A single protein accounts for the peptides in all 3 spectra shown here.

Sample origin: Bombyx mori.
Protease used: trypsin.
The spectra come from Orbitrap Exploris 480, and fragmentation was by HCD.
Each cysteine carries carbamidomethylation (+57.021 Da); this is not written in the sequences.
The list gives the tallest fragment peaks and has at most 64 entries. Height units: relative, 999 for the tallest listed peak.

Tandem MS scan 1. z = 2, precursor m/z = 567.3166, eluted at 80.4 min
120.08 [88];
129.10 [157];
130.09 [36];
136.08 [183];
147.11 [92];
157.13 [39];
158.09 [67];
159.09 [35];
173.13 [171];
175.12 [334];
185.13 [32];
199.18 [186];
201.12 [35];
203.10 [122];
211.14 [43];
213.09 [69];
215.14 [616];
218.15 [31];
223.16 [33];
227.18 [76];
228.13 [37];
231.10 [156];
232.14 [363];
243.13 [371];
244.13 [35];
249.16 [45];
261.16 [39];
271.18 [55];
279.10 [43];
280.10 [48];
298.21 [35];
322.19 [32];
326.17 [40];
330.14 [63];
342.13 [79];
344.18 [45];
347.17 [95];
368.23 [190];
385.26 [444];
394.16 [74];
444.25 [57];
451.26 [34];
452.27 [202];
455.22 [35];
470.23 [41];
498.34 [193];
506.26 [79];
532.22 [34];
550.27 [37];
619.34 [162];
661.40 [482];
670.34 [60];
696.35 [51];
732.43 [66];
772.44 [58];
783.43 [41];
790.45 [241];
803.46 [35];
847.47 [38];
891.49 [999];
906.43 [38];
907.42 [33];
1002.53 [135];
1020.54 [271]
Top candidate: IETEYLPIR
Chance of being right: 0.99
Peak identities: immonium Y = 136.08, y(1)-NH3 = 158.09, y(1) = 175.12, ET-CO internal = 203.10, LP internal = 211.14, ET-H2O internal = 213.09, a(2) = 215.14, ET internal = 231.10, b(2) = 243.13, y(2)-NH3 = 271.18, b(3)-H2O = 326.17, b(3) = 344.18, y(3)-NH3 = 368.23, y(3) = 385.26, TEY internal = 394.16, y(4) = 498.34, y(5) = 661.40, y(6)-H2O = 772.44, y(6) = 790.45, y(7) = 891.49, y(8)-H2O = 1002.53, y(8) = 1020.54

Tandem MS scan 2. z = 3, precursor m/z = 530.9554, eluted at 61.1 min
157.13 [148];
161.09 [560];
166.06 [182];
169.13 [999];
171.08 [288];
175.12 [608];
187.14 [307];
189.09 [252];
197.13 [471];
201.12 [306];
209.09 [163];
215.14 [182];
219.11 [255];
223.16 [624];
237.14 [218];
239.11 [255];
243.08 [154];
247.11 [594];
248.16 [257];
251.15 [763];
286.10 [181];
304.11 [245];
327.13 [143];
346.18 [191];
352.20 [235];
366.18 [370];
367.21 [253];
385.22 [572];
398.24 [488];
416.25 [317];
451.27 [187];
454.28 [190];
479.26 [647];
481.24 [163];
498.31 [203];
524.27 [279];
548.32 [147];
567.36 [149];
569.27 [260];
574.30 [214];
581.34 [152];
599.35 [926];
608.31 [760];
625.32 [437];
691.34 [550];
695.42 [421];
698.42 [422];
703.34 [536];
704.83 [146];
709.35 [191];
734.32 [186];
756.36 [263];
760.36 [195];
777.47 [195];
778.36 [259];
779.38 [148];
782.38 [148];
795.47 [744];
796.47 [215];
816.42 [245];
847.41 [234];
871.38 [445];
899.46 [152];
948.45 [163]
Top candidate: HIDLETSPVTIHTK
Chance of being right: 0.99
Peak identities: PV-CO internal = 169.13, TI-CO internal = 187.14, PV internal = 197.13, VT internal = 201.12, TI internal = 215.14, a(2) = 223.16, HT internal = 239.11, y(2) = 248.16, b(2) = 251.15, b(6)-H2O^2 = 346.18, TIH internal = 352.20, b(3) = 366.18, y(3)-H2O = 367.21, y(3) = 385.22, y(7)^2 = 398.24, a(4) = 451.27, b(4) = 479.26, y(4) = 498.31, PVTIH internal = 548.32, y(5)-H2O = 581.34, y(5) = 599.35, b(5) = 608.31, b(6)-H2O = 691.34, y(6) = 698.42, b(6) = 709.35, y(7)-H2O = 777.47, y(7) = 795.47
Probably mixed in: TSDMTFMAR, 2+, precursor 530.23. Ions: y(1) = 175.12, b(2) = 189.09, b(3) = 304.11, y(4) = 524.27, y(5) = 625.32, y(6) = 756.36, y(7) = 871.38

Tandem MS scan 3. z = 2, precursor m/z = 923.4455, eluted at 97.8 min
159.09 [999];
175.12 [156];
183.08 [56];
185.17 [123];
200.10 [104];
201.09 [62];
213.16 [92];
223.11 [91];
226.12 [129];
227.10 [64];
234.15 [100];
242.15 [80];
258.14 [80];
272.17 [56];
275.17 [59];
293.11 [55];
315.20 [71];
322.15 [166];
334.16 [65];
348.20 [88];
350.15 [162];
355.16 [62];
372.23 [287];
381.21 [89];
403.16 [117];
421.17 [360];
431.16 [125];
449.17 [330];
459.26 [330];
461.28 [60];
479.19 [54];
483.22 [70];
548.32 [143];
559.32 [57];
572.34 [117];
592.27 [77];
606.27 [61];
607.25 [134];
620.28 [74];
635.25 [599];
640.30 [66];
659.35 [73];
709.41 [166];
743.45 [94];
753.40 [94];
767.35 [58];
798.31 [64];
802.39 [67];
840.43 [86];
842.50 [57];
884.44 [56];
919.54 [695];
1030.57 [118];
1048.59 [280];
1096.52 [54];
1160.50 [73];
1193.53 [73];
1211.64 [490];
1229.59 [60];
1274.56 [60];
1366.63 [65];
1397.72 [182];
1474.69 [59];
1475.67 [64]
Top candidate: [Gln->pyro-Glu]-QSSYWYEPLHISPQK
Chance of being right: 0.99
Peak identities: immonium W = 159.09, PQ internal = 226.12, EP internal = 227.10, y(2)-NH3 = 258.14, y(2) = 275.17, YE internal = 293.11, YW-CO internal = 322.15, PLH internal = 348.20, YW internal = 350.15, y(3) = 372.23, a(4) = 421.17, b(4)-H2O = 431.16, b(4) = 449.17, y(4) = 459.26, WYE internal = 479.19, PLHIS internal = 548.32, y(5) = 572.34, a(5) = 607.25, b(5) = 635.25, y(6) = 709.41, b(6) = 798.31, y(8) = 919.54, y(9)-H2O = 1030.57, y(9) = 1048.59, y(10) = 1211.64, b(10) = 1274.56, y(11) = 1397.72

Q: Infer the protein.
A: Uncharacterized protein (A0A8R1WLT4).

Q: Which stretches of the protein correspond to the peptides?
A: IETEYLPIR (65-73), HIDLETSPVTIHTK (86-99), QSSYWYEPLHISPQK (193-207).

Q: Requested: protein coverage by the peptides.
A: 8% of the protein: 38 of 485 residues.